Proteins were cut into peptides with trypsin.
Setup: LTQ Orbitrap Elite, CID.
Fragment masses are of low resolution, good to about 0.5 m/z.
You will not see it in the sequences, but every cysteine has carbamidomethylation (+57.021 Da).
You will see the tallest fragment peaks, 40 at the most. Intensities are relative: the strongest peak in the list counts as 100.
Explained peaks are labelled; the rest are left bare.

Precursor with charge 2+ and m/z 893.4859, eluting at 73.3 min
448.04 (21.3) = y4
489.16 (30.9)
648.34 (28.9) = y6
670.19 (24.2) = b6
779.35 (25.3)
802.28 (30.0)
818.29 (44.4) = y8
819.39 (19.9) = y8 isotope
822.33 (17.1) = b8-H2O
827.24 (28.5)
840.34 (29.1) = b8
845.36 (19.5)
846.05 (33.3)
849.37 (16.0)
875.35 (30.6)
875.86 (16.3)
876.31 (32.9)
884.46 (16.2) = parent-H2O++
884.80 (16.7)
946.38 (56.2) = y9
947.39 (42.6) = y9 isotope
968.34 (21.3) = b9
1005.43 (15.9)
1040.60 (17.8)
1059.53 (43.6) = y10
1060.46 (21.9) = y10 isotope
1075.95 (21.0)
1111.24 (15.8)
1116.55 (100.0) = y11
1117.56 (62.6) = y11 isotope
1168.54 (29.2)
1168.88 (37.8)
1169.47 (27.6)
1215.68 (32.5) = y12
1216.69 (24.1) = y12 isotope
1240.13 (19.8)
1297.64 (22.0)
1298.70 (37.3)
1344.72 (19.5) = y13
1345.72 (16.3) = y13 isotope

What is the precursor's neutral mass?
Evaluating 2 × (m/z − 1.00728) gives 1784.957 Da.

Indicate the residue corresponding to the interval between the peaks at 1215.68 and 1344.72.
Difference 129.04, in line with glutamate (E) (residue mass 129.04).

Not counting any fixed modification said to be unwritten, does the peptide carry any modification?
No, there is none to report.

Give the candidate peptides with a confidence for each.
1) EALQEVGLQGITVTEAK 0.99

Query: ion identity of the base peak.
m/z 1116.55, ion y11, the last 11 residues (GLQGITVTEAK), charge 1+.

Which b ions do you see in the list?
b6, b8 and b9.

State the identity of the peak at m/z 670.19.
Peak m/z 670.19 -> b6: the first 6 residues (EALQEV), charge 1+.